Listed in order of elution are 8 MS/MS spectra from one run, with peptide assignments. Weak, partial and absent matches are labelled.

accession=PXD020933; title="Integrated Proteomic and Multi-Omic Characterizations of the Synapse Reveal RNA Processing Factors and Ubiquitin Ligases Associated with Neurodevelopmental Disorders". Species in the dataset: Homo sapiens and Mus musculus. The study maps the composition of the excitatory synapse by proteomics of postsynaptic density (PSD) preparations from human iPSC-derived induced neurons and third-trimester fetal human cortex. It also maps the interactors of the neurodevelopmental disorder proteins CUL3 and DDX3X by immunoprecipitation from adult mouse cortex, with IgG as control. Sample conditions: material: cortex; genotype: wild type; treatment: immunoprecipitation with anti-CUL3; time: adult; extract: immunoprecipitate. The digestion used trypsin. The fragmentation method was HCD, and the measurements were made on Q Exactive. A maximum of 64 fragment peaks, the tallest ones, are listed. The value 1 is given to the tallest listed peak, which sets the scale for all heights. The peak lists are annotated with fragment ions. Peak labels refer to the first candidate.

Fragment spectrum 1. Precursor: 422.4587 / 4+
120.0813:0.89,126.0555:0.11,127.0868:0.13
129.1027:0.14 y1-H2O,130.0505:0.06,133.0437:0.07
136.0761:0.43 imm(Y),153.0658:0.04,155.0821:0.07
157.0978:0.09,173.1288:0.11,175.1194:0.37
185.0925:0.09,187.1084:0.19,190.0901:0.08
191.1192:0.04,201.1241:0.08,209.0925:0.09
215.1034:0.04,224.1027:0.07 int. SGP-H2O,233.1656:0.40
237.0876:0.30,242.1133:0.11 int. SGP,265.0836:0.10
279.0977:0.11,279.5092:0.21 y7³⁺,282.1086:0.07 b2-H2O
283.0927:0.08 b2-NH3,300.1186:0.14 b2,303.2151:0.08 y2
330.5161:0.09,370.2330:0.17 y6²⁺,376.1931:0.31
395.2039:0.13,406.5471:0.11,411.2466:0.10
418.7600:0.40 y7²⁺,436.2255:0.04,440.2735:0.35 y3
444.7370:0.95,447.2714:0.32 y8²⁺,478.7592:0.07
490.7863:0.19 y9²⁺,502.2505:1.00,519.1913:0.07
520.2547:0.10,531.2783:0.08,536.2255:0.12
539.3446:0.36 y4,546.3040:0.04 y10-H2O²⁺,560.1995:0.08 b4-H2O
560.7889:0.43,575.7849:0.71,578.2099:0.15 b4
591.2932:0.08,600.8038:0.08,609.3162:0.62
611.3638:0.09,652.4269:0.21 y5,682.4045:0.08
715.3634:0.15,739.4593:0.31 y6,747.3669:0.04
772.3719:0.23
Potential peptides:
1. (+42.01)-QEYDESGPSIVHRK	0.85
2. anything else	0.15

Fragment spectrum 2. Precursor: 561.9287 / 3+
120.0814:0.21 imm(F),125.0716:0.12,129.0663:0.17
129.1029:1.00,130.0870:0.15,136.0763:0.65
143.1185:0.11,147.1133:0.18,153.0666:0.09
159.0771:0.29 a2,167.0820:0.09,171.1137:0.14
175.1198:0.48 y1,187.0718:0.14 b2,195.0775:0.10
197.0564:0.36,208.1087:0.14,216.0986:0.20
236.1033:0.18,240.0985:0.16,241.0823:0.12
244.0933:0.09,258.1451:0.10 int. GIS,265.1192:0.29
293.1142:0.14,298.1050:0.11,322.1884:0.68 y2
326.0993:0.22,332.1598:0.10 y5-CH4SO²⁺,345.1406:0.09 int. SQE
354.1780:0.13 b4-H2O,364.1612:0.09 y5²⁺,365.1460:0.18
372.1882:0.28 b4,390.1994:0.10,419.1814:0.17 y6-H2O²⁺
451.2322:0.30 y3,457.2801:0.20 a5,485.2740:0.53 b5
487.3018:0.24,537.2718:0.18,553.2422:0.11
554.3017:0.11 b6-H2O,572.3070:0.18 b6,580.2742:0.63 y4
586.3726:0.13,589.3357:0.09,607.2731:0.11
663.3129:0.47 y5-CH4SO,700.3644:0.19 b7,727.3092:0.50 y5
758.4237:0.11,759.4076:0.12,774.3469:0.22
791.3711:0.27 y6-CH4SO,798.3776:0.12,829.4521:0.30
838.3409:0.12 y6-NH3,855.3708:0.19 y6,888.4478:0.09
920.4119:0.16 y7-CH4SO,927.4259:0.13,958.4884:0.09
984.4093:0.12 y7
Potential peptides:
1. DAKGISQEQM(+15.99)Q(+0.98)EFR	0.99

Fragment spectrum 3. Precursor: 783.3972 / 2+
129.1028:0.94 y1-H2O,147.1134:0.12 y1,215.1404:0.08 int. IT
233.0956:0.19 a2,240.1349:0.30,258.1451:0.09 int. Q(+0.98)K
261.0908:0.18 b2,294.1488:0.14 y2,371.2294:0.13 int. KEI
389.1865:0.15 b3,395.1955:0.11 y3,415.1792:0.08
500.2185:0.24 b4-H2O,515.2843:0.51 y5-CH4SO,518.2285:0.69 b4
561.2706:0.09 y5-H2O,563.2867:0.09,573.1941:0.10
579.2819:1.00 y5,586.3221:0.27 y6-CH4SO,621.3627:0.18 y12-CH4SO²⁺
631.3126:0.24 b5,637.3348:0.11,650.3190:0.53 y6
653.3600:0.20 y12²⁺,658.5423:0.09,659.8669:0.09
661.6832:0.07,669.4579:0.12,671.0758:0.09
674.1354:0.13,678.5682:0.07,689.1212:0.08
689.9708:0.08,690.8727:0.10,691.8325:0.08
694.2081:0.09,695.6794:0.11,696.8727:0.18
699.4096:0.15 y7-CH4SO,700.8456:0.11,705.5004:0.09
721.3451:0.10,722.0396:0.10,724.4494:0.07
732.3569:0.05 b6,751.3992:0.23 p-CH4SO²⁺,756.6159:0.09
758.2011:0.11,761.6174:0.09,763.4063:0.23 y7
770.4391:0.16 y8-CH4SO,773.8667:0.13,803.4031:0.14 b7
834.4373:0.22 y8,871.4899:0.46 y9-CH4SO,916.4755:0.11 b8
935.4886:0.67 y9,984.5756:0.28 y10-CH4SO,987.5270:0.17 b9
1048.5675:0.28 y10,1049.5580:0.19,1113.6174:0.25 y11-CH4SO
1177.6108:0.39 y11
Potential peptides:
1. MQ(+0.98)KEITALAPSTM(+15.99)K	0.90

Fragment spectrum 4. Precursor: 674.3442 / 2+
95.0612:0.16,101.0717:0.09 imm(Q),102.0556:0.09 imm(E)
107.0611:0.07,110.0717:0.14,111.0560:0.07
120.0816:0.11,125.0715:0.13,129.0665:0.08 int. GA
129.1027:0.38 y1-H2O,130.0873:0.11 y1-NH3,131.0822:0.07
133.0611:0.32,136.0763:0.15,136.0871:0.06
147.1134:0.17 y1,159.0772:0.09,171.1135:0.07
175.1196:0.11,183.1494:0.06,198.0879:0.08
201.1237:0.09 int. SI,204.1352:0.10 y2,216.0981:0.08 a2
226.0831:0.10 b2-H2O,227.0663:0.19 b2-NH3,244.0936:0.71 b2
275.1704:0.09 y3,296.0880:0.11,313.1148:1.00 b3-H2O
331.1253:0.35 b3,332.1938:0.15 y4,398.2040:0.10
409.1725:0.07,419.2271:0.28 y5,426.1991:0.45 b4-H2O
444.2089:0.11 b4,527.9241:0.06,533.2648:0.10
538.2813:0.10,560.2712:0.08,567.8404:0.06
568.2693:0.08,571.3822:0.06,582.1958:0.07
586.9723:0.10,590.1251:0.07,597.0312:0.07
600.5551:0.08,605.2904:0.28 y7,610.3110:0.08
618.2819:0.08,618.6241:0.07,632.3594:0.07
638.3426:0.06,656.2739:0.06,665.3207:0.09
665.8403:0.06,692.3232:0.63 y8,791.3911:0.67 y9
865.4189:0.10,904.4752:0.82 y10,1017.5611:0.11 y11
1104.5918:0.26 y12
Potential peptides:
1. N(+0.98)QSIIVSGESGAGK	0.75
2. NQ(+0.98)SIIVSGESGAGK	0.25
The peaks do not settle the modification site.

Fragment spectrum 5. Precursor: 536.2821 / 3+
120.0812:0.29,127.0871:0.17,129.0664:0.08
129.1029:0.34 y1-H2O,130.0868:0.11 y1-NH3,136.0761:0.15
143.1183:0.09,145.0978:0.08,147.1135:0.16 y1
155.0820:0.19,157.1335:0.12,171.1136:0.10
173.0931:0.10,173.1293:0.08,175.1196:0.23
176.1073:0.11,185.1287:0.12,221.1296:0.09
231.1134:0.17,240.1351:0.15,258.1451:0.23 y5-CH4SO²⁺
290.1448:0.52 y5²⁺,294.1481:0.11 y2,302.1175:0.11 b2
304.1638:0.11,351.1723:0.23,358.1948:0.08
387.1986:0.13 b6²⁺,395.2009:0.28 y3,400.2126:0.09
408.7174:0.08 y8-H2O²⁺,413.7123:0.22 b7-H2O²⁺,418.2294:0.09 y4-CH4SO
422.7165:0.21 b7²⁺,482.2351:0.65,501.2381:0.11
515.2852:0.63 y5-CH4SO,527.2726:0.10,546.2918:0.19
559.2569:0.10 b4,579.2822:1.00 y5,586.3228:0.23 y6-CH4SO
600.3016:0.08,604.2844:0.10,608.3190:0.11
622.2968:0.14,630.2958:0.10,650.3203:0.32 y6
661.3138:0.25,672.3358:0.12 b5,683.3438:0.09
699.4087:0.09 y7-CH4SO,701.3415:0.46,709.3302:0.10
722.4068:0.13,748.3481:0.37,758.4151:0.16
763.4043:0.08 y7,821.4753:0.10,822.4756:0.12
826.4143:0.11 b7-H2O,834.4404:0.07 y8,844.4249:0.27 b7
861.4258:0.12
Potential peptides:
1. (+42.01)-MQKEITALAPSTM(+15.99)K	0.85
2. anything else	0.15

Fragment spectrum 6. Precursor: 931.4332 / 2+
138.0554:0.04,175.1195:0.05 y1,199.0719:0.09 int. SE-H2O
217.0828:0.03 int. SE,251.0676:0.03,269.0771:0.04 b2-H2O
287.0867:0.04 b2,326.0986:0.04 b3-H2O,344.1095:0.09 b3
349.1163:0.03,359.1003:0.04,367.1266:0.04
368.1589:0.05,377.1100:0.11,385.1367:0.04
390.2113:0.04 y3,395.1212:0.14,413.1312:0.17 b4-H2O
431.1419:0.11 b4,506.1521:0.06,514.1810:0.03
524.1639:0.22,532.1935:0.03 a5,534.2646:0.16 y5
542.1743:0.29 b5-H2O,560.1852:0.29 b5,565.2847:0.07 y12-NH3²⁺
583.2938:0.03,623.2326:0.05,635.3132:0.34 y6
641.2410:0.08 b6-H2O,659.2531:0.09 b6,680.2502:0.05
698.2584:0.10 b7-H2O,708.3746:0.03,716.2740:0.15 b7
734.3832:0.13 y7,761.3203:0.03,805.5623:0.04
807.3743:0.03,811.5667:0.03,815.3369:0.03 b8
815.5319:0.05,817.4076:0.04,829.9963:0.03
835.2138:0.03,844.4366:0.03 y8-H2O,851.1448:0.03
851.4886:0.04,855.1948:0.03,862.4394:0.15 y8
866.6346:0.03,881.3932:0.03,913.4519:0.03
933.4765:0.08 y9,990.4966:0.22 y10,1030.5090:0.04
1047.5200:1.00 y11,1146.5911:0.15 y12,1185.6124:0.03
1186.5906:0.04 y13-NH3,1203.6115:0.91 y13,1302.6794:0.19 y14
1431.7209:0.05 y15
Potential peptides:
1. (+42.01)-EDGSEVGVGGAQVTGSNTR	0.80
2. anything else	0.20

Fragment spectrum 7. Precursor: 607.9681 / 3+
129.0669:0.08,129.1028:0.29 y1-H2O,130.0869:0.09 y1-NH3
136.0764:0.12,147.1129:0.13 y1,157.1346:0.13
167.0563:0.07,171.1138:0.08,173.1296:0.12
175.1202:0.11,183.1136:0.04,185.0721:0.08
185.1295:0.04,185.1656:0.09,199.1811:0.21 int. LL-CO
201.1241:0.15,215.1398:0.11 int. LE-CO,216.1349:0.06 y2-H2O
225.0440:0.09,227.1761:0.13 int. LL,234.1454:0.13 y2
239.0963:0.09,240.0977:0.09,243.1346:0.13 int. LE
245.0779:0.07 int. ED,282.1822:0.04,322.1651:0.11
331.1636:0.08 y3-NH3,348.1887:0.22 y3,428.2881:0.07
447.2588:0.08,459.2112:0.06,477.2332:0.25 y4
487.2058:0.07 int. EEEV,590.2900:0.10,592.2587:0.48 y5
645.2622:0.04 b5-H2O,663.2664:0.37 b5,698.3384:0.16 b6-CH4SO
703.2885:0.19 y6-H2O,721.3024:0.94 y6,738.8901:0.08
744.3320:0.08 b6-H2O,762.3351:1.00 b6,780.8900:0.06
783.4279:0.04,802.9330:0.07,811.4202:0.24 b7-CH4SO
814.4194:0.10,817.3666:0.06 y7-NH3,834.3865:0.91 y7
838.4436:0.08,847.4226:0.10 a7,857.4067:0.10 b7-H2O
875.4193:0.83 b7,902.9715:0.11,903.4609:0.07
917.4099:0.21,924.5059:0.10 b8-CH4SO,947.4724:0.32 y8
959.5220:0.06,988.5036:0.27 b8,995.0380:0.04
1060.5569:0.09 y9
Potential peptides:
1. KM(+15.99)EEEVLLLEDQ(+0.98)NSK	0.95

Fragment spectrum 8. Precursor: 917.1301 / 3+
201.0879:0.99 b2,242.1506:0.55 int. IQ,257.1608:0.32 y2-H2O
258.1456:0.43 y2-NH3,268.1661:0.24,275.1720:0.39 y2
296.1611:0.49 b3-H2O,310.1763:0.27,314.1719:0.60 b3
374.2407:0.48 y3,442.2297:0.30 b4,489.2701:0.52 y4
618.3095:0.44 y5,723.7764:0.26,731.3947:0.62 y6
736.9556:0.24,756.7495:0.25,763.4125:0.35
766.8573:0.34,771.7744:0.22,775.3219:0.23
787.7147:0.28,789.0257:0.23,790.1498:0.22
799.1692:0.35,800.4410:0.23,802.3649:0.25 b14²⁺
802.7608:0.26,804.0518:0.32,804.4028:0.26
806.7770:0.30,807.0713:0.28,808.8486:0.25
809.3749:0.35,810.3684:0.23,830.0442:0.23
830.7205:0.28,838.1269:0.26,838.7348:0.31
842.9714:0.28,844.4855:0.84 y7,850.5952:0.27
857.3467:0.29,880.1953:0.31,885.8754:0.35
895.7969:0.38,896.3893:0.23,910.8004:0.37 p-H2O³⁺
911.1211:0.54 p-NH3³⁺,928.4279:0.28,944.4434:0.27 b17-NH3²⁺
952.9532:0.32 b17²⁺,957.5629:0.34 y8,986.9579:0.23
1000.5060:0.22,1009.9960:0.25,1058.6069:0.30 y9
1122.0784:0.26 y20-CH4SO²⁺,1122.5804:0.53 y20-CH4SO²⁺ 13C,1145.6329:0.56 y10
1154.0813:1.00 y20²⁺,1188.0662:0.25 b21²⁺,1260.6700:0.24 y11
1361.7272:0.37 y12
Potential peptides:
1. EAIQPKDDKNTM(+15.99)TDSTILLEDVQK picked at isotope +1	0.75
2. EAIQP(+15.99)KDDKNTMTDSTILLEDVQK picked at isotope +1	0.20
The peaks do not settle the modification site.